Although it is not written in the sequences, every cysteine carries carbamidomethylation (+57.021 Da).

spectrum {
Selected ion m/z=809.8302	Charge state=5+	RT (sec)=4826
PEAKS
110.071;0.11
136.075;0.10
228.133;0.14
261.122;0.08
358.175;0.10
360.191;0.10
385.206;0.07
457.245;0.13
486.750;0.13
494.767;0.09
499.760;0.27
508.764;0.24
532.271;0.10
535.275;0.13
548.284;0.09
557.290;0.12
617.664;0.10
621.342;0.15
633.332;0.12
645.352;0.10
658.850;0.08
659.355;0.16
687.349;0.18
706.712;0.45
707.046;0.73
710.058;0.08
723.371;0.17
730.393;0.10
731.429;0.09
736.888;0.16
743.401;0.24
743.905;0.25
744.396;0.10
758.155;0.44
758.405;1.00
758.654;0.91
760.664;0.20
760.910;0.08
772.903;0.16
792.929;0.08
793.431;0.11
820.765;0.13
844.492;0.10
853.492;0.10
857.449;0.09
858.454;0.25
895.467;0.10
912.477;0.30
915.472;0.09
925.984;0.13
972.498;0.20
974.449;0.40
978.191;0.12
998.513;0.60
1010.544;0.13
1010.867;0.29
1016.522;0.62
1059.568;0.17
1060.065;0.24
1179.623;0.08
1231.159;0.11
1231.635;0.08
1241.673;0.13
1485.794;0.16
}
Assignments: 731.43 is y6, 1241.67 is y11, 621.34 is y11(2+), 1485.79 is y13, 743.40 is y13(2+), 792.93 is y14(2+), 857.45 is y15(2+), 925.98 is y16(2+), 617.66 is y16(3+), 1059.57 is y19(2+), 706.71 is y19(3+), 820.77 is y22(3+), 978.19 is y26(3+), 1010.54 is y27(3+), 659.36 is b6, 730.39 is b7, 858.45 is b8, 915.47 is b9, 1016.52 is b10, 508.76 is b10(2+), 557.29 is b11(2+), 687.35 is b13(2+), 736.89 is b14(2+), 793.43 is b15(2+), 998.51 is b10-H2O, 499.76 is b10-H2O(2+), 548.28 is b11-H2O(2+), 228.13 is internal IN, 261.12 is internal PY, 358.18 is internal PPY, 360.19 is internal PYV, 457.25 is internal PPYV, 633.33 is internal PAVHEV, 110.07 is imm H, 136.08 is imm Y, 707.05 is y19(3+) 13C, 743.91 is y13(2+) 13C, 1060.07 is y19(2+) 13C
Candidate: LTGHLHAQGTPPYVINLDPAVHEVPFPANIDIRDTVK (0.90)
Modifications: none
Formula: C184H286N50O53
Precursor error: -1.9 ppm
Explained intensity: 56%
Bond coverage: 16 of 36
Protein: GPN-loop GTPase 1 (GPN1, Q9HCN4)
Protein positions: 39-75
Species: Homo sapiens
Observed mass: 4044.115 Da
Stretches of unproven order: L1-H6, P12-Y13, N16-D18, P19-V21, P25-F26, P27-D31, I32-K37

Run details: The origin of the sample is Homo sapiens. Sample details: extract: whole proteome; method: triplex SILAC (light/medium/heavy), basic reversed-phase fractionation, Q Exactive; silac mix: light lenalidomide 1 uM, medium lenalidomide 10 uM, heavy DMSO; fraction: 23. The proteins had been digested by trypsin. The technique used to fragment the peptides was HCD.